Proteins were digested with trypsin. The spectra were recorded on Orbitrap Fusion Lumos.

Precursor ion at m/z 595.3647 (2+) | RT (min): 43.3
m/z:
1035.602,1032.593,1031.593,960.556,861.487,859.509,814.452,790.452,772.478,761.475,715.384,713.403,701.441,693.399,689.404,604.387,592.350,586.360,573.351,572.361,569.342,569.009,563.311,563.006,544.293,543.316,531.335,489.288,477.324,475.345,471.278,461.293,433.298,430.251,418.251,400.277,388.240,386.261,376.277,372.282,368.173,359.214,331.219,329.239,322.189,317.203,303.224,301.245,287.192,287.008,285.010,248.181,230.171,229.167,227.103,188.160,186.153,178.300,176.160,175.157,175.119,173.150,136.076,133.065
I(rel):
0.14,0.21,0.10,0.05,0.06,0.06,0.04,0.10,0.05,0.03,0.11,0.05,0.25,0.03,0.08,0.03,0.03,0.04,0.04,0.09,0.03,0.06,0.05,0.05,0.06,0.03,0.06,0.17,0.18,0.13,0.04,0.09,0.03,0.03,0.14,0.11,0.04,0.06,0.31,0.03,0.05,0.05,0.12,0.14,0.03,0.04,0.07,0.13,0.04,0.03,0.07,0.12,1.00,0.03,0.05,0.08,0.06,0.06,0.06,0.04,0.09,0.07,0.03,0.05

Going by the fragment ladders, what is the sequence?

The precursor appears at m/z 595.3647 with charge 2+; its neutral mass is 1188.715 Da.

From the C-terminus, the y series, with water plus one proton (19.018) as its origin:
y1 376.277: +357.259 = K(+229.16)
y2 475.345: +99.068 = V
y3 604.387: +129.042 = E
y4 701.441: +97.054 = P
y5 772.478: +71.037 = A
y6 859.509: +87.031 = S
Mass difference, last y ion to MH+: 330.21 = T with the terminal +229.16

The b-ion series, read from the N-terminus, with a start of 1.007 (one proton):
b1 331.219: +330.212 = T with the terminal +229.16
b2 418.251: +87.032 = S
b3 489.288: +71.037 = A
b5 715.384: +226.096 = possibly E + P
b6 814.452: +99.068 = V
From the final b ion to the whole peptide (MH+ minus water): 357.26 = K(+229.16)

The peptide assignment is [TMT6plex]-TSAPEVK[TMT6plex], for which the calculated mass is 1188.712 Da.

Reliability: secure
Ions assigned: [(230.171, "tag ion"), (303.224, "a1"), (331.219, "b1"), (376.277, "y1"), (418.251, "b2"), (461.293, "a3"), (471.278, "b3-H2O"), (475.345, "y2"), (489.288, "b3"), (586.360, "parent-H2O(2+)"), (604.387, "y3"), (701.441, "y4"), (715.384, "b5"), (772.478, "y5"), (814.452, "b6"), (859.509, "y6")]